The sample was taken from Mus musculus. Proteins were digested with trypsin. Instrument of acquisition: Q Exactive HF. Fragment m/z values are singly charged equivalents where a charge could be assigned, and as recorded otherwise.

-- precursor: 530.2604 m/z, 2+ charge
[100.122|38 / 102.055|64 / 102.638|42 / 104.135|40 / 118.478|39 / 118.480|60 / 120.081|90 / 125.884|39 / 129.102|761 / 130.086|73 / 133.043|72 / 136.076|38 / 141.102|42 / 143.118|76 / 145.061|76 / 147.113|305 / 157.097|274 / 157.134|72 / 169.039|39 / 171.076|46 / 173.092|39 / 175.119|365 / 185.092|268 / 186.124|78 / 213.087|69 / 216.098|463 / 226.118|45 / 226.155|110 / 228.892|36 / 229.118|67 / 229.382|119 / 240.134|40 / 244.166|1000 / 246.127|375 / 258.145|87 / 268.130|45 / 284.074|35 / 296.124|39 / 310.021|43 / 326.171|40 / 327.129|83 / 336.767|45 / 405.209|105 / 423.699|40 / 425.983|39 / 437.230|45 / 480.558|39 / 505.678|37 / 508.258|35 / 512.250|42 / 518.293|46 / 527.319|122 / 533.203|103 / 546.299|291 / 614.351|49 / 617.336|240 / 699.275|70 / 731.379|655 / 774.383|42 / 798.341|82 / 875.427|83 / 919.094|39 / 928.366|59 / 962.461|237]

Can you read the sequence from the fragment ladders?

Charge 2+ and m/z 530.2604 put the neutral mass of the precursor at 1058.506 Da.

y series, C-terminal residue first, counted from water plus a proton (19.018):
y1 147.113: +128.095 = K
y2 244.166: +97.053 = P
y? 527.319: +283.153 = an unread stretch
y? 614.351: +87.032 = S
y? 774.383: +160.032 = C(+57.02)
y? 875.427: +101.044 = T
y? 962.461: +87.034 = S
The whole peptide (MH+) lies 97.05 above the last y ion, matching P

The b-ion series, read from the N-terminus, with a start of 1.007 (one proton):
b2 185.092: +184.085 = a mass that would fit P + S
b? 533.203: +348.111 = an unread stretch

Sequence with mass gaps: PSTC(+57.02)S<283.153>PK.

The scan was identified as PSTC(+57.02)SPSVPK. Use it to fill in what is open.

PSV weighs 283.153, for the gap of 283.153.
Whole peptide: calculated 1058.507 Da, measured 1058.506.

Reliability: 99%
Ions assigned:
| m/z | ion |
|---|---|
| 244.166 | y2 |
| 129.102 | y1-H2O |
| 147.113 | y1 |
| 157.097 | a2 |
| 185.092 | b2 |
| 962.461 | y9 |
| 527.319 | y5 |
| 226.155 | y2-H2O |
| 533.203 | b5 |
| 258.145 | a3 |
| 875.427 | y8 |
| 798.341 | b8-H2O |
| 130.086 | y1-NH3 |
| 133.043 | imm(C(cam)) |
| 699.275 | b7-H2O |
| 614.351 | y6 |
| 268.130 | b3-H2O |
| 774.383 | y7 |